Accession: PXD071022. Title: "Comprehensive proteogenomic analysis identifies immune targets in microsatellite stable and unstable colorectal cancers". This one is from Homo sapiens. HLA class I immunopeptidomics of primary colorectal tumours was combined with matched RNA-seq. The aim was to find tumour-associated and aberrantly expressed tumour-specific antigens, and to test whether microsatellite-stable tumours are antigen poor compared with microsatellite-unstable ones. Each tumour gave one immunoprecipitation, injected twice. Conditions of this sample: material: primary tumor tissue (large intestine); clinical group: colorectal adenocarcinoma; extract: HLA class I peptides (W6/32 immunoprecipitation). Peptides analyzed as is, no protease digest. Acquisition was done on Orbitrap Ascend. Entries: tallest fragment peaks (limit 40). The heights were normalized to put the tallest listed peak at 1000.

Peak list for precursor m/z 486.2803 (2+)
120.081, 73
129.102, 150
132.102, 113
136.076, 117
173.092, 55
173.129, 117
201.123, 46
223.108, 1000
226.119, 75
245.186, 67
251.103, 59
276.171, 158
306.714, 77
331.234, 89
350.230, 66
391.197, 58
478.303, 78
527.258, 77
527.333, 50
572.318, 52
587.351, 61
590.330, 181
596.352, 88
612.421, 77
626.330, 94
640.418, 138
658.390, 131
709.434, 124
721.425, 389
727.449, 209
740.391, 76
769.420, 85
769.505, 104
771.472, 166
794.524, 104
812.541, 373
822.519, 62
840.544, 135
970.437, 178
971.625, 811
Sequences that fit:
  AELAEVRAL, probability 0.85
Calculated mass: 970.5447 Da; Intensity explained: 10%; Bonds covered: 5 of 8; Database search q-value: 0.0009; Neutral mass: 970.546 Da; Order not shown by the fragments: A1-E2, E5-R7
Peak annotations: 132.102 is y1, 173.092 is a2, 587.351 is y5, 658.390 is y6, 769.420 is b7, 771.472 is y7